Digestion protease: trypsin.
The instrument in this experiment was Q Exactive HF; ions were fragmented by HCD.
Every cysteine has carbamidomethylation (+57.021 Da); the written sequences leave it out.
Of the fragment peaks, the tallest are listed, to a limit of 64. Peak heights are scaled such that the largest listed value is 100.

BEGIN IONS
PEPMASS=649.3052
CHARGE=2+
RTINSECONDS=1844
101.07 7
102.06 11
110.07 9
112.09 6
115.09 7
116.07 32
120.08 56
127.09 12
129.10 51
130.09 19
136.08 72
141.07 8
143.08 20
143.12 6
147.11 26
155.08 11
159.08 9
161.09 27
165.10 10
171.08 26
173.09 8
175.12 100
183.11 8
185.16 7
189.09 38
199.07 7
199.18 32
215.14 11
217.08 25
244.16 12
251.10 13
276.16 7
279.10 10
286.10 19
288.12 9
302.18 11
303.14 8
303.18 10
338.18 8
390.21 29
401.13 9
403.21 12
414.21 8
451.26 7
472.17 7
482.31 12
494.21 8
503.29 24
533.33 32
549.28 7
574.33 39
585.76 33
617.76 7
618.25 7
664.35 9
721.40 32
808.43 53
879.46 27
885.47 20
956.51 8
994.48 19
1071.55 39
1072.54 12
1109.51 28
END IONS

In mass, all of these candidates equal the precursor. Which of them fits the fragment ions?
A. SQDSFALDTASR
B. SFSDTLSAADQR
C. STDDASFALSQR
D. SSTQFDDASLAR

Choice C, STDDASFALSQR.

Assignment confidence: confident, 99%
Assigned peaks:
- immonium Q, 101.07
- immonium R-NH3, 112.09
- immonium F, 120.08
- AS-H2O internal, 141.07
- AS internal, 159.08
- a2, 161.09
- b2-H2O, 171.08
- y1, 175.12
- b2, 189.09
- TD-H2O internal, 199.07
- TD internal, 217.08
- b3-H2O, 286.10
- y2, 303.18
- y3, 390.21
- b4-H2O, 401.13
- b5-H2O, 472.17
- y4, 503.29
- y5, 574.33
- y6, 721.40
- y7, 808.43
- y8, 879.46
- y9, 994.48
- y10, 1109.51